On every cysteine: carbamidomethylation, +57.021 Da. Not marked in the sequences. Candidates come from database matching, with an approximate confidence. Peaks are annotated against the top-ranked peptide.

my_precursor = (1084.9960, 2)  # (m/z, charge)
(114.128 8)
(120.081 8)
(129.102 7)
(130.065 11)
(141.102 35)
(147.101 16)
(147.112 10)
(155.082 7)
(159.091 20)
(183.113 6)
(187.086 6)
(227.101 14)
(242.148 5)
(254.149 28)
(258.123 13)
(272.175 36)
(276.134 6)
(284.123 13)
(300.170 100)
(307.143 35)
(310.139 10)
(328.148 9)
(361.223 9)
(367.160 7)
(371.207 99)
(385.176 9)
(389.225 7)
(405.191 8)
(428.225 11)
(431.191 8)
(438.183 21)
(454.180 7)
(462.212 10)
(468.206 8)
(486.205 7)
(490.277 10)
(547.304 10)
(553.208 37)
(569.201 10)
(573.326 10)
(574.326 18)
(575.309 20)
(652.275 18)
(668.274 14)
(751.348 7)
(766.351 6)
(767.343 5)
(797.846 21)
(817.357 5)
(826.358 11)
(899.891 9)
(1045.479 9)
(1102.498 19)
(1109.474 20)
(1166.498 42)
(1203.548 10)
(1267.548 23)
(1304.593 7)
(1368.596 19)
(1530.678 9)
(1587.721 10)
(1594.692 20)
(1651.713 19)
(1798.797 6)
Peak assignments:
ion	m/z
immonium F	120.081
y1-18	129.102
y1	147.112
int GP	155.082
immonium W	159.091
int PE	227.101
int WA	258.123
a2	272.175
int AFG	276.134
int GPE	284.123
b2	300.170
y2	307.143
int PET-18	310.139
int PET	328.148
b3	371.207
int WAF	405.191
int FGPE	431.191
y3	438.183
int WAFG	462.212
y4	553.208
y5	652.275
y6	751.348
y14^2	797.846
y15-18^2	817.357
y15^2	826.358
y16^2	899.891
y9-64	1045.479
y10-64	1102.498
y9	1109.474
y10	1166.498
y11-64	1203.548
y11	1267.548
y12-64	1304.593
y12	1368.596
y15-64	1587.721
y14	1594.692
y15	1651.713
y16	1798.797
Putative peptide: IWAFGPETTGPNM(+15.99)VVDMCK (confidence 0.95)
Mass error: +1.6 ppm
Intensity explained: 72%
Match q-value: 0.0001
Taxon: Arabidopsis thaliana
Neutral mass: 2167.977 Da
Residues the ladder does not order: I1-W2, P6-E7, P11-M13

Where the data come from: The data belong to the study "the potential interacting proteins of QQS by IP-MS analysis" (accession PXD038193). The analysed material came from Arabidopsis thaliana. Conditions of this sample: material: anthers; time: flower stage 12-15; genotype: QQS overexpression (35S:QQS-GFP); extract: anti-GFP immunoprecipitation. The proteins underwent trypsin digestion. Instrument and fragmentation method: LTQ, HCD.